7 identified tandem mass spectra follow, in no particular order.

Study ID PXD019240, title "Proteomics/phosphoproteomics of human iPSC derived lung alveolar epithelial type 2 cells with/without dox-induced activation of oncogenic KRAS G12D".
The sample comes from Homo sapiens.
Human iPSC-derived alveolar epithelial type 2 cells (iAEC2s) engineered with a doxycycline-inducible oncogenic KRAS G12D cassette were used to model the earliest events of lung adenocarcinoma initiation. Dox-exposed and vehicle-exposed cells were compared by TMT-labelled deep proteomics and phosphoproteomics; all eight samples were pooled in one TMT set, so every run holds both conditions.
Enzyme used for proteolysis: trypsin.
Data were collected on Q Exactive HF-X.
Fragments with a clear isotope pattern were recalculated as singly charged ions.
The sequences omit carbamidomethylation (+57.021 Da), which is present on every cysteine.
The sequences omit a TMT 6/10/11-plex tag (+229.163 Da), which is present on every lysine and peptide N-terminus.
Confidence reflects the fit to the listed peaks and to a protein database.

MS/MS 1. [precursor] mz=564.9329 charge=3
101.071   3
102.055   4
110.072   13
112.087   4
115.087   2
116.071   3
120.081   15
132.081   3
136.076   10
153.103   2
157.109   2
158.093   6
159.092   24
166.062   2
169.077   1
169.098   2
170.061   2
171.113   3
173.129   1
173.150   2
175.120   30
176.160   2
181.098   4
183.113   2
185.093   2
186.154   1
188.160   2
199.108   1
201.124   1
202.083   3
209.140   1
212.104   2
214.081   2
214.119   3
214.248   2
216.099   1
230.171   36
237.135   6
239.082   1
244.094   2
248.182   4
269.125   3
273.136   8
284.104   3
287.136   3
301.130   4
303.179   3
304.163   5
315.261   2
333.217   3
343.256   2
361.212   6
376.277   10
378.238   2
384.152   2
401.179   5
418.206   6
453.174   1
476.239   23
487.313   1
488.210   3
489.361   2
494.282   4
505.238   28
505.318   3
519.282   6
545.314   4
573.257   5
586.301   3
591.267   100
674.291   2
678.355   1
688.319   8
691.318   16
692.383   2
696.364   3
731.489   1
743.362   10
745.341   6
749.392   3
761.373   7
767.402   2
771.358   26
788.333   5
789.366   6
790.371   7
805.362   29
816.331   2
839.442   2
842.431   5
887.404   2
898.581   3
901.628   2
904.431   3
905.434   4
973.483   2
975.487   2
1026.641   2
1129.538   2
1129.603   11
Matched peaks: 591.267 = b3+; 230.171 = whole tag; 175.120 = y1+; 805.362 = y6+; 505.238 = y4+; 771.358 = b5-H2O+; 159.092 = immonium W; 476.239 = b2+; 691.318 = y5+; 273.136 = internal NW-CO; 688.319 = b4+; 761.373 = a5+; 418.206 = y3+; 361.212 = b1+; 789.366 = b5+; 158.093 = y1-NH3+; 573.257 = b3-H2O+; 788.333 = y6-NH3+; 304.163 = y2+; 401.179 = y3-NH3+; 102.055 = immonium E; 301.130 = internal NW; 181.098 = internal PT-H2O; 112.087 = immonium R-NH3; 287.136 = y2-NH3+; 202.083 = internal SN; 171.113 = internal PT-CO; 904.431 = y7+; 488.210 = y4-NH3+; 214.119 = internal VN; 333.217 = a1+; 674.291 = y5-NH3+; 244.094 = internal NE; 887.404 = y7-NH3+; 183.113 = internal TV-H2O; 157.109 = y1-H2O+; 201.124 = internal TV; 199.108 = internal PT; 216.099 = internal NE-CO; 173.129 = internal TV-CO
Rank 1: MDDPTVNWSNER
Certainty: 0.99
Modified residues: only the fixed ones
Molecular formula: C68[13C]4H110N19[15N]O25S
Calculated monoisotopic mass: 1691.7776 Da
Intensity explained: 67%
Backbone bonds with an ion: 11 of 11
Stretches of unproven order: none

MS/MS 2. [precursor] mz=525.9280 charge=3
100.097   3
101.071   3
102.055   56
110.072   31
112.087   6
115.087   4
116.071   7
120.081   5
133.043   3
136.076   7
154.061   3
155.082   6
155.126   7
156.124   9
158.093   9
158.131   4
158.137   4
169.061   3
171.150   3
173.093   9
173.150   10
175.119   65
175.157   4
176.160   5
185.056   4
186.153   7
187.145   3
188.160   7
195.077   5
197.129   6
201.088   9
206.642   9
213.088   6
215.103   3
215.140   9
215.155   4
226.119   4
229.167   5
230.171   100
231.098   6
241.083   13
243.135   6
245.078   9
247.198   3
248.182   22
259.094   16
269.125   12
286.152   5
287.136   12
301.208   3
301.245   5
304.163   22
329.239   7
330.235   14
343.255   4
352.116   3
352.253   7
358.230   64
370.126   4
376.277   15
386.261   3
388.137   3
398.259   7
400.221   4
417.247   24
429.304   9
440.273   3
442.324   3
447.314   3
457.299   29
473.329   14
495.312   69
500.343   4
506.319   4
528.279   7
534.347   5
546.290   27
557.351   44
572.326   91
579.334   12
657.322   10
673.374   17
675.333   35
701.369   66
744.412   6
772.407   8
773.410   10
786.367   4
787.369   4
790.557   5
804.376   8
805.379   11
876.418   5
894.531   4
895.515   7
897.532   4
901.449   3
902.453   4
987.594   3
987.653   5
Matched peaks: 230.171 = whole tag; 572.326 = b3+; 701.369 = b4+; 175.119 = y1+; 358.230 = b1+; 102.055 = immonium E; 675.333 = y5+; 457.299 = b2+; 546.290 = y4+; 417.247 = y3+; 304.163 = y2+; 673.374 = a4+; 259.094 = internal EE; 330.235 = a1+; 241.083 = internal EE-H2O; 287.136 = y2-NH3+; 657.322 = y5-H2O+; 158.093 = y1-NH3+; 173.093 = internal EA-CO; 201.088 = internal EA; 429.304 = a2+; 245.078 = internal DE; 215.140 = internal EI-CO; 772.407 = b5+; 804.376 = y6+; 528.279 = y4-H2O+; 112.087 = immonium R-NH3; 744.412 = a5+; 243.135 = internal EI; 231.098 = internal EE-CO; 286.152 = y2-H2O+; 370.126 = internal EEE-H2O; 400.221 = y3-NH3+; 786.367 = y6-H2O+; 440.273 = b2-NH3+; 215.103 = internal VD; 388.137 = internal EEE; 101.071 = immonium Q; 901.449 = b6+
Rank 1: QVDEAEEEIER
Certainty: 0.99
Modified residues: only the fixed ones
Molecular formula: C62[13C]4H107N16[15N]O27
Calculated monoisotopic mass: 1574.7627 Da
Intensity explained: 62%
Backbone bonds with an ion: 10 of 10
Stretches of unproven order: none

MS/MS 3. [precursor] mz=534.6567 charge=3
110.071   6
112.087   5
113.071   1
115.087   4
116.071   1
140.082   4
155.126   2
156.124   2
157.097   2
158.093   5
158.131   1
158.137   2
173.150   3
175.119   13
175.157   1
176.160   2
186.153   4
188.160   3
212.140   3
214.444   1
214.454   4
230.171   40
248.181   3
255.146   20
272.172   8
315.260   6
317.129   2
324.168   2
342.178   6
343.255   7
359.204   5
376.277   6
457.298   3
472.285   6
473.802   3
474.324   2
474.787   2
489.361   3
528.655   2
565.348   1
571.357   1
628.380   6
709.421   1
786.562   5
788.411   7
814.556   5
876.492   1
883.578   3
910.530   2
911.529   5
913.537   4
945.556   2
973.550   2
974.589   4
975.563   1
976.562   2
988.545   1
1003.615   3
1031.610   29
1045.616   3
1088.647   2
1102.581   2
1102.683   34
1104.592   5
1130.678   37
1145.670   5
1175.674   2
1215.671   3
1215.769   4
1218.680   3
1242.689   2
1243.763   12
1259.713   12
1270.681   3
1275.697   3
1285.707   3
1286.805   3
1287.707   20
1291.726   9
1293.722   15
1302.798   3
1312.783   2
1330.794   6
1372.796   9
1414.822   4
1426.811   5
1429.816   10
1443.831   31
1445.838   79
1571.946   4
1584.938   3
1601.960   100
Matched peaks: 1601.960 = precursor+; 230.171 = whole tag; 1130.678 = b6+; 1102.683 = a6+; 1031.610 = b5+; 255.146 = y2-NH3+; 175.119 = y1+; 1243.763 = b7+; 1259.713 = y9+; 272.172 = y2+; 343.255 = b1+; 788.411 = y7+; 1330.794 = b8+; 472.285 = y4+; 315.260 = a1+; 628.380 = y6+; 342.178 = y3-NH3+; 112.087 = immonium R-NH3; 359.204 = y3+; 158.093 = y1-NH3+; 814.556 = b3+; 786.562 = a3+; 1145.670 = y8+; 974.589 = b4+; 1215.769 = a7+; 457.298 = b2+; 1003.615 = a5+; 1302.798 = a8+; 1312.783 = b8-H2O+; 317.129 = internal CGV; 528.655 = precursor-H2O+++; 1242.689 = y9-NH3+; 571.357 = y5+
Rank 1: LNKCGVISPR
Certainty: 0.99
Modified residues: only the fixed ones
Molecular formula: C64[13C]8H126N18[15N]2O18S
Calculated monoisotopic mass: 1600.9489 Da
Intensity explained: 57%
Backbone bonds with an ion: 9 of 9
Stretches of unproven order: none

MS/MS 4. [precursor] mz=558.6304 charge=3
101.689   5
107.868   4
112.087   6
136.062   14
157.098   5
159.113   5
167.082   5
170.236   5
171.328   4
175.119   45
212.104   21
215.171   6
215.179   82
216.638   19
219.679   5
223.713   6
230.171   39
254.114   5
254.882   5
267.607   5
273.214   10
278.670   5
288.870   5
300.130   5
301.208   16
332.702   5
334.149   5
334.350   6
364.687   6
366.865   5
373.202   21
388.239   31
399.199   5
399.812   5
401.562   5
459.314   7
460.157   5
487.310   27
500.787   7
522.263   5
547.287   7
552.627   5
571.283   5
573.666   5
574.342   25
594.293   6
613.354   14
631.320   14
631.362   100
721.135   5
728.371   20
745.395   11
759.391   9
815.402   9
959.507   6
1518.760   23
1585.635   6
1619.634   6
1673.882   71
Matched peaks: 631.362 = b5+; 1673.882 = precursor+; 175.119 = y1+; 230.171 = whole tag; 388.239 = b2+; 487.310 = b3+; 574.342 = b4+; 373.202 = y6++; 212.104 = internal PN; 728.371 = y6-NH3+; 216.638 = y3++; 301.208 = b1+; 613.354 = b5-H2O+; 631.320 = y5-NH3+; 745.395 = y6+; 273.214 = a1+; 815.402 = y7-NH3+; 459.314 = a3+; 112.087 = immonium R-NH3; 594.293 = y11++; 364.687 = y6-NH3++; 552.627 = precursor-H2O+++; 571.283 = internal PSETR; 522.263 = y9++
Rank 1: ASVSGPNSPSETRR
Certainty: 0.99
Modified residues: only the fixed ones
Molecular formula: C65[13C]4H117N22[15N]O25
Calculated monoisotopic mass: 1672.8696 Da
Intensity explained: 65%
Backbone bonds with an ion: 8 of 13
Stretches of unproven order: P6-S8, P9-E11, T12-R13

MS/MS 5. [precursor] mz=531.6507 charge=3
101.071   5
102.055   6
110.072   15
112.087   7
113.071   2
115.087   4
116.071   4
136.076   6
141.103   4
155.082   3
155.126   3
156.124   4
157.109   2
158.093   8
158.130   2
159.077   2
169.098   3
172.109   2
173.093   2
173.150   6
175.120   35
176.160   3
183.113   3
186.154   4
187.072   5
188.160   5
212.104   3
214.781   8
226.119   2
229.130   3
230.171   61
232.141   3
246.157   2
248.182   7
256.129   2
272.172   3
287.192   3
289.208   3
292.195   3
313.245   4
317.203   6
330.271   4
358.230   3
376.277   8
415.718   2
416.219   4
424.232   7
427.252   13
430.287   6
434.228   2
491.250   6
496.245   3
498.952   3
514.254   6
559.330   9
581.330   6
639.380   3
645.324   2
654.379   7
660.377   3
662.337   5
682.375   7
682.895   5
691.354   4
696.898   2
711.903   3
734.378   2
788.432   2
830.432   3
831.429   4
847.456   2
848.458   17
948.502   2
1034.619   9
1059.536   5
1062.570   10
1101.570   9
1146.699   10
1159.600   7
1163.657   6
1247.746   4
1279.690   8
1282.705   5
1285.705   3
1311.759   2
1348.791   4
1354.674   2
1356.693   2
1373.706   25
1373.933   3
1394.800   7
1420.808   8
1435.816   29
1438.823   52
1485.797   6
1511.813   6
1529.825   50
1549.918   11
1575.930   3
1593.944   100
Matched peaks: 230.171 = whole tag; 175.120 = y1+; 1034.619 = y7+; 559.330 = b3+; 158.093 = y1-NH3+; 112.087 = immonium R-NH3; 102.055 = immonium E; 317.203 = b1+; 430.287 = b2+; 1163.657 = y8+; 101.071 = immonium Q; 289.208 = a1+; 660.377 = b4+; 229.130 = y2-NH3+; 246.157 = y2+; 788.432 = b5+; 157.109 = y1-H2O+
Rank 1: SLETQKTTAR
Certainty: 0.90
Modified residues: only the fixed ones
Molecular formula: C62[13C]8H123N17[15N]2O22
Calculated monoisotopic mass: 1591.9299 Da
Intensity explained: 22%
Backbone bonds with an ion: 7 of 9
Stretches of unproven order: K6-T8

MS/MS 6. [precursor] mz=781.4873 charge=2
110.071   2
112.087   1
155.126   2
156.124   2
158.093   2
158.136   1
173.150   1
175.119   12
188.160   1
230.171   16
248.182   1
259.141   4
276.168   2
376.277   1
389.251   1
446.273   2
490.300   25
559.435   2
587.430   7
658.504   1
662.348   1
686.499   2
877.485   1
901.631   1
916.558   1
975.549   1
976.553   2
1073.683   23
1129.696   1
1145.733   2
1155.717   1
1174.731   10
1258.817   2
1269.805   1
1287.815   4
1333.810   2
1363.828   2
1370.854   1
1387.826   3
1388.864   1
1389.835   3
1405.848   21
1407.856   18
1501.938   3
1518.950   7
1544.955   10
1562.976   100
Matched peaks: 490.300 = y4+; 230.171 = whole tag; 175.119 = y1+; 587.430 = b1+; 259.141 = y2-NH3+; 686.499 = b2+; 559.435 = a1+; 276.168 = y2+; 158.093 = y1-NH3+; 658.504 = a2+; 1155.717 = b7-H2O+; 662.348 = y6+; 112.087 = immonium R-NH3; 975.549 = y9+; 389.251 = y3+
Rank 1: KVTLGDTLTR
Certainty: 0.99
Modified residues: only the fixed ones
Molecular formula: C63[13C]8H126N16[15N]2O20
Calculated monoisotopic mass: 1560.9605 Da
Intensity explained: 25%
Backbone bonds with an ion: 7 of 9
Stretches of unproven order: T3-L4, G5-D6

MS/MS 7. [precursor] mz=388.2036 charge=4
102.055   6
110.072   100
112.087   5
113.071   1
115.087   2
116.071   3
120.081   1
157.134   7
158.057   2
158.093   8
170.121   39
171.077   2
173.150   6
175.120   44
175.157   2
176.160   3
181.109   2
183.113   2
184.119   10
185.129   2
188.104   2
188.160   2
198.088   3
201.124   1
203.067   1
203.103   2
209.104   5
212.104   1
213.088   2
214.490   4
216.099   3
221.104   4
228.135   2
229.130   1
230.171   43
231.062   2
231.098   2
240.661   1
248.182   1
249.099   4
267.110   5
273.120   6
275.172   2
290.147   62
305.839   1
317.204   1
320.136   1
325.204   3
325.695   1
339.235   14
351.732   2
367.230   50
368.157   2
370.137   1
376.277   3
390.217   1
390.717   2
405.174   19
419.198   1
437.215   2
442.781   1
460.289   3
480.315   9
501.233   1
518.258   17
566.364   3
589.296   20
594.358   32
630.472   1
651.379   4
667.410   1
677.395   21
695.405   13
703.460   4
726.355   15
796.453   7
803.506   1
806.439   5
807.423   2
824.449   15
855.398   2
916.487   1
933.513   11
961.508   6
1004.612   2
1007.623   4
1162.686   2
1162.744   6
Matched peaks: 110.072 = immonium H; 290.147 = y2+; 367.230 = b1+; 175.120 = y1+; 230.171 = whole tag; 594.358 = b3+; 677.395 = b4-H2O+; 589.296 = y5+; 405.174 = y3+; 518.258 = y4+; 824.449 = b5+; 726.355 = y6+; 339.235 = a1+; 695.405 = b4+; 933.513 = a6+; 184.119 = b1++; 480.315 = b2+; 158.093 = y1-NH3+; 157.134 = internal AL-CO; 796.453 = a5+; 273.120 = y2-NH3+; 102.055 = immonium E; 961.508 = b6+; 112.087 = immonium R-NH3; 267.110 = internal EH; 806.439 = b5-H2O+; 209.104 = internal HA; 249.099 = internal EH-H2O; 566.364 = a3+; 198.088 = internal NT-H2O; 216.099 = internal NT; 203.103 = internal TE-CO; 231.098 = internal TE; 181.109 = internal HA-CO; 807.423 = b5-NH3+; 855.398 = y7+; 185.129 = internal AL; 188.104 = internal NT-CO; 228.135 = internal LN; 437.215 = internal HALD; 368.157 = internal TEH; 231.062 = internal DD; 213.088 = internal TE-H2O; 501.233 = y4-NH3+; 667.410 = a4+; 240.661 = b2++; 203.067 = internal DD-CO; 419.198 = y7-H2O++
Rank 1: HLNTEHALDDR
Certainty: 0.99
Modified residues: only the fixed ones
Molecular formula: C62[13C]4H105N20[15N]O22
Calculated monoisotopic mass: 1548.7848 Da
Intensity explained: 83%
Backbone bonds with an ion: 10 of 10
Stretches of unproven order: none